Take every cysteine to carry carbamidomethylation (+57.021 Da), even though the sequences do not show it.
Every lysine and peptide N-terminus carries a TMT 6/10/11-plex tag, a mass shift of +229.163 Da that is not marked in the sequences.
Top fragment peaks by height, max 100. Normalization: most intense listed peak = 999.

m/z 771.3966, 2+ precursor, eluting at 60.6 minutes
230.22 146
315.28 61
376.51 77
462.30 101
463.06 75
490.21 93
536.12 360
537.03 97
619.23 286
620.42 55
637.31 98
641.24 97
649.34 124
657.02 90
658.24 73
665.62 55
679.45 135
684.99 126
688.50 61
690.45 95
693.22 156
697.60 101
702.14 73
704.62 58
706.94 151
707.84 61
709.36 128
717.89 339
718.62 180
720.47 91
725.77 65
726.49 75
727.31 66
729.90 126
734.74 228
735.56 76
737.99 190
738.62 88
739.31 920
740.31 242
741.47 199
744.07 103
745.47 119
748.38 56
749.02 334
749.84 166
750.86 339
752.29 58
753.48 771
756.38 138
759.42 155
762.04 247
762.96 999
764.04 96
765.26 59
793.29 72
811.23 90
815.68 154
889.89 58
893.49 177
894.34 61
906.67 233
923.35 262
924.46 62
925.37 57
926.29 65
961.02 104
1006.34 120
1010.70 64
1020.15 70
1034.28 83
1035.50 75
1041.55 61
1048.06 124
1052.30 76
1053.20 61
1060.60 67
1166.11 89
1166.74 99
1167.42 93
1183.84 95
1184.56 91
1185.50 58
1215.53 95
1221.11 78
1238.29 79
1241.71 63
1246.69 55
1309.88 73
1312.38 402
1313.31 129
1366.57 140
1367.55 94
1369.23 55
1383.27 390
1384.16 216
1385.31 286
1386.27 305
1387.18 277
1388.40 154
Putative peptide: PYECNICK
Confidence in the match: toss-up
Alternative assignments: PYECNLCK [toss-up]
The sequence fits with Ile and with Leu.
Annotation for the leading candidate: 462.30 (a2 or y5++), 490.21 (b2), 536.12 (y2), 537.03 (y2 M+1), 619.23 (b3), 620.42 (b3 M+1), 649.34 (y3), 893.49 (b5), 894.34 (b5 M+1), 923.35 (y5), 924.46 (y5 M+1), 1006.34 (b6), 1052.30 (y6), 1053.20 (y6 M+1), 1215.53 (y7)

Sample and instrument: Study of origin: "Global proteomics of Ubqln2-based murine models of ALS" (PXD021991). Organisms in this study: Homo sapiens and Mus musculus. The sample: material: hippocampus; tmt channels: Ubqln2 knockout and wild type littermates mixed; method: TMT10-plex SPS-MS3, Orbitrap Fusion; fraction: 6. The proteins were cleaved with trypsin. Precursor fragmentation: CID. Expect fragment mass errors of up to 0.5 m/z.